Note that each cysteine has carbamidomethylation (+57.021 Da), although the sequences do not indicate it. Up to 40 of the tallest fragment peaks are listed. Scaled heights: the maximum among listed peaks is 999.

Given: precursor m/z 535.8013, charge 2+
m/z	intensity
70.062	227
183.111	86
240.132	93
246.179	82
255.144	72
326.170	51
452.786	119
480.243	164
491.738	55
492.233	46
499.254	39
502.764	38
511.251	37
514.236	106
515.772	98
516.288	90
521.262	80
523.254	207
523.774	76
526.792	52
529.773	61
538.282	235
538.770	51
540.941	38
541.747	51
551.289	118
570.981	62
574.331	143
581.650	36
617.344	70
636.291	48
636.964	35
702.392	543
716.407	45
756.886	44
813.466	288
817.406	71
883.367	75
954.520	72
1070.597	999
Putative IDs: {"EKPVTPFPR": 0.99}
Molecular formula: C50H79N13O13; Precursor mass error: -3.7 ppm; Share of listed intensity explained: 40%; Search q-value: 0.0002; Species: Cuniculiplasma divulgatum; Neutral mass: 1069.588 Da; Residues whose order the peaks leave open: E1-K2, P6-R9
Fragment annotation:
m/z 240.13: b2-H2O
m/z 255.14: y2-NH3
m/z 516.29: y4
m/z 526.79: prec-H2O^2
m/z 538.28: b5-NH3
m/z 617.34: y5
m/z 716.41: y6
m/z 813.47: y7
m/z 1070.60: prec

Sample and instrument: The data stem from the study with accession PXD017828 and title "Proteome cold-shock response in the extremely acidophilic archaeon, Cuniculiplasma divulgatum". In terms of species, the sample is from Cuniculiplasma divulgatum. Recorded for this sample: strain: S5 (JCM 30642T); material: cells; medium: modified DSMZ medium 88. Proteolysis: trypsin.